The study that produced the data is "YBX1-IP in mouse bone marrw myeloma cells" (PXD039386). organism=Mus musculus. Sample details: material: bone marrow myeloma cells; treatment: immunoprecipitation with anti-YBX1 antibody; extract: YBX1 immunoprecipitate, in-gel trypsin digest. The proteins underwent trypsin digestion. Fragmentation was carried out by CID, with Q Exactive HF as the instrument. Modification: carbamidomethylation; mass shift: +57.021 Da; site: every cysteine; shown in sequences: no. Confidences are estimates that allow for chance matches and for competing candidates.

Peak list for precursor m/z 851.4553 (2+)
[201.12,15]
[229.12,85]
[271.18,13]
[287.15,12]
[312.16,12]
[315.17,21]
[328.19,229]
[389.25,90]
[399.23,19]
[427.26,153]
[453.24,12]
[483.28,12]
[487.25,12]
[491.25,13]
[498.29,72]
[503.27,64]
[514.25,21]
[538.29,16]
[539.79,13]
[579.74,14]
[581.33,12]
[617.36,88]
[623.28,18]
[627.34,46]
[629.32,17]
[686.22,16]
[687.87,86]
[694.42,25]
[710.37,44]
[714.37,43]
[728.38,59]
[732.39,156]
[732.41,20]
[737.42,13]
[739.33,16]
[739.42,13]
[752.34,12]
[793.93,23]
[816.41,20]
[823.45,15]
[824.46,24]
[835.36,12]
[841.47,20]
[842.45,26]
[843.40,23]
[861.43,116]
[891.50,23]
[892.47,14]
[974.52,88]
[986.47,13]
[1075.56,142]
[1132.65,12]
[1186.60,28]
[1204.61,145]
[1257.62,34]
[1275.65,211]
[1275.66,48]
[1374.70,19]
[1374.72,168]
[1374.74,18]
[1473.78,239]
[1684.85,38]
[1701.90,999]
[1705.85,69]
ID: DIVVAETLEDLDKNK
Posterior probability: 99%
Modifications: none | Formula: C73H124N18O28 | Share of listed intensity explained: 84% | Bonds covered: 11 of 14 | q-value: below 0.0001 | Source protein: Reticulocalbin-3 (Rcn3, Q8BH97) | Protein positions: 202-216 | Neutral mass: 1700.896 Da | Order taken from the database: L11-D12, K13-K15
Annotation: 201.12 (a2); 229.12 (b2); 328.19 (b3); 389.25 (y3); 399.23 (int. VVAE); 427.26 (b4); 487.25 (y4-NH3); 498.29 (b5); 538.29 (y9++); 617.36 (y5); 627.34 (b6); 629.32 (y11-H2O++); 687.87 (y12++); 710.37 (b7-H2O); 714.37 (y6-H2O); 728.38 (b7); 732.39 (y6); 793.93 (y14++); 823.45 (b8-H2O); 841.47 (b8); 842.45 (precursor-H2O++); 861.43 (y7); 974.52 (y8); 1075.56 (y9); 1186.60 (y10-H2O); 1204.61 (y10); 1257.62 (y11-H2O); 1275.65 (y11); 1374.72 (y12); 1473.78 (y13); 1701.90 (precursor)